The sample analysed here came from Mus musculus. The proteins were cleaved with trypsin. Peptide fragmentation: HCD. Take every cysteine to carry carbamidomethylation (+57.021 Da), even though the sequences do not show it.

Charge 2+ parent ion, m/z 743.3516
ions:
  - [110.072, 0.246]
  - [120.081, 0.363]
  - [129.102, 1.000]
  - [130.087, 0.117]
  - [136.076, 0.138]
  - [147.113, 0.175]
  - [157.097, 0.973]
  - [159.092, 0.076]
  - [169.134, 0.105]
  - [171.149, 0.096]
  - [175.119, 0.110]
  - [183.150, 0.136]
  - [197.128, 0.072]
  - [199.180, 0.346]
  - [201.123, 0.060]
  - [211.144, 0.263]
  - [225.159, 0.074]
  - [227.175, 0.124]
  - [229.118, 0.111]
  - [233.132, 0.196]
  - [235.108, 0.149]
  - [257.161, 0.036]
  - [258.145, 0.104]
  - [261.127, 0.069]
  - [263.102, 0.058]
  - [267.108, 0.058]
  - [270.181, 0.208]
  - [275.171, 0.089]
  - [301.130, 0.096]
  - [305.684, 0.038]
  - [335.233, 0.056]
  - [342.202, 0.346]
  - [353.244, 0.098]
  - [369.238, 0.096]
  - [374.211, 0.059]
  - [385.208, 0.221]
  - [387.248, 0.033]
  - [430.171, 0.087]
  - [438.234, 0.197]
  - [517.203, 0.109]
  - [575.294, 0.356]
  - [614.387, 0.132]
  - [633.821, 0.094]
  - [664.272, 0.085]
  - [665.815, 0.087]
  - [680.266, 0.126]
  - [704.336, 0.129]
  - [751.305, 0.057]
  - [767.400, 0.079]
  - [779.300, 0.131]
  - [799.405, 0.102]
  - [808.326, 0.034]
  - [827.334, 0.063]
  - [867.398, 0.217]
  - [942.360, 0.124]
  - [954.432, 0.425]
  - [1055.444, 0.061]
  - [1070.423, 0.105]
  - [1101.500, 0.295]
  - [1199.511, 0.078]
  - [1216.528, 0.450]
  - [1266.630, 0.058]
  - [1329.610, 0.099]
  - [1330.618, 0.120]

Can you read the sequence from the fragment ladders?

The precursor is at m/z 743.3516, its charge is 2+, and its neutral mass is 1484.689 Da.

y ions, from the C-terminus, starting at water plus a proton (19.018):
y1 147.113: +128.095 = K
y2 275.171: +128.058 = Q
y3 438.234: +163.063 = Y
y4 575.294: +137.060 = H
y5 704.336: +129.042 = E
y6 867.398: +163.062 = Y
y7 954.432: +87.034 = S
y8 1101.500: +147.068 = F
y9 1216.528: +115.028 = D
y10 1329.610: +113.082 = L/I
MH+ minus the last y ion: 156.09 = a gap that could be R, or G + V

b-ion ladder, read starting at the N-terminus, from a single proton (1.007):
b? 157.097: +156.090 = a gap that could be R, or G + V
b? 270.181: +113.084 = L/I
b? 385.208: +115.027 = D

That gives [gap 156.090]LDFSYEHYQK; these steps do not settle the rest. Leu and Ile weigh the same, so both are written L.

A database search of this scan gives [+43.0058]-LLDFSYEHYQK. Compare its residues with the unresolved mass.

The gap of 156.090 is [+43.0058]-L, calculated 156.090.
Its calculated mass is 1484.694 Da, and the precursor gives 1484.689.

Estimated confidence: strong
Assigned peaks: immonium H (110.072), immonium F (120.081), a1 (129.102), y1-NH3 (130.087), immonium Y (136.076), y1 (147.113), b1 (157.097), int(LD-CO) (201.123), int(LD) (229.118), int(FS) (235.108), y2-H2O (257.161), y2-NH3 (258.145), int(DF) (263.102), int(EH) (267.108), b2 (270.181), y2 (275.171), int(HY) (301.130), b3 (385.208), int(YEH) (430.171), y3 (438.234), int(SYEH) (517.203), y4 (575.294), y5 (704.336), y6 (867.398), y7 (954.432), y8 (1101.500), y9-NH3 (1199.511), y9 (1216.528), y10 (1329.610), y10 M+1 (1330.618)